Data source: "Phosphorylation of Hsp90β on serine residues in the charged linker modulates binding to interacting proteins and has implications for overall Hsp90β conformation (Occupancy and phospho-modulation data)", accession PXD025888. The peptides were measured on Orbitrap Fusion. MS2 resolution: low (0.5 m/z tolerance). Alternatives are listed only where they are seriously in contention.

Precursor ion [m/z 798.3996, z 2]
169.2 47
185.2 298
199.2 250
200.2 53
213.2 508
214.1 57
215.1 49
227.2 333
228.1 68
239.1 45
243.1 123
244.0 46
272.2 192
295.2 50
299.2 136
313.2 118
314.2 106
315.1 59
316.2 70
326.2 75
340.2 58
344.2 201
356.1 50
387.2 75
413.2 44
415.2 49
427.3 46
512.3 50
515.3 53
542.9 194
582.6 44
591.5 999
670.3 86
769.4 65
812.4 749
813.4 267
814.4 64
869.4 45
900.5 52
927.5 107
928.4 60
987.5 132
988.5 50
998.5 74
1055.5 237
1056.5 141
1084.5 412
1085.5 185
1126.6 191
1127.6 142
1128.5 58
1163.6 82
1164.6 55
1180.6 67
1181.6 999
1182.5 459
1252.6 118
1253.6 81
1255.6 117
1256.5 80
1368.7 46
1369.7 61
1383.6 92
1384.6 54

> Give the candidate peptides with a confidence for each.
VLMAPPSMVNNEQR(+10)
Estimated probability: 0.99

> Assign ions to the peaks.
1181.6 y(10) | 591.5 y(10)²⁺ | 213.2 b(2) | 1182.5 y(10) iso1 | 1084.5 y(9) | 185.2 y(1) or a(2) | 344.2 b(3) | 542.9 y(9)²⁺ | 1126.6 a(11) | 1085.5 y(9) iso1 | 987.5 y(8) | 313.2 y(2) | 1252.6 y(11) | 1255.6 a(12) | 1383.6 y(12) | 670.3 y(5) | 1163.6 y(10)-H2O | 1253.6 y(11) iso1 | 387.2 a(4) | 326.2 b(3)-H2O | 316.2 a(3) | 769.4 y(6) | 1384.6 y(12) iso1 | 900.5 y(7) | 988.5 y(8) iso1 | 512.3 b(5) | 295.2 y(2)-H2O | 415.2 b(4)

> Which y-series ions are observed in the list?
y2, y5, y6, y7, y8, y9, y10, y11 and y12.

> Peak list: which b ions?
b2, b3, b4 and b5.

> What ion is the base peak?
The peak at m/z 1181.6 belongs to y(10), i.e. the last 10 residues (PPSMVNNEQR), charge 1+.